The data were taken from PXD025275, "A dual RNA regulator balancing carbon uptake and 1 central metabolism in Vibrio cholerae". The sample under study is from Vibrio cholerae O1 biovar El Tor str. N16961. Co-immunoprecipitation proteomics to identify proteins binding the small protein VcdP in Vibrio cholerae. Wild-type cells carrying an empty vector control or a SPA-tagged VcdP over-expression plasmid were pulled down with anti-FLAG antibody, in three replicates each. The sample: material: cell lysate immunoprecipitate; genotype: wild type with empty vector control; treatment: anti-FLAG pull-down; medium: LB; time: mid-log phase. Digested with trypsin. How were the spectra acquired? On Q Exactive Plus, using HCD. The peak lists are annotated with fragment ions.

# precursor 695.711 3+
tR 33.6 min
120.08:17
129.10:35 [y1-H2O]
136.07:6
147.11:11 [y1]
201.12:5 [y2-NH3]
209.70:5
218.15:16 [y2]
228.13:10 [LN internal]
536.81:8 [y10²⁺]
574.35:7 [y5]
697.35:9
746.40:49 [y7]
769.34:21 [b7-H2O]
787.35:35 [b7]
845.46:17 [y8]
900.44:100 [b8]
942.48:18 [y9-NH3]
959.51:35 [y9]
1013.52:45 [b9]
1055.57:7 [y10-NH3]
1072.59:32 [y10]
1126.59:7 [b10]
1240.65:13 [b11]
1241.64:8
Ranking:
1) DRIEDASLILNVGDKVEAK: firm, 99%
Molecular formula: C89H153N25O32; Monoisotopic mass: 2084.1113 Da; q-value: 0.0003; From protein: 30S ribosomal protein S1 (VC_1915, Q9KQT3); Organism: Vibrio cholerae; Residues whose order the peaks leave open: D1-S7, G13-D14, K15-E17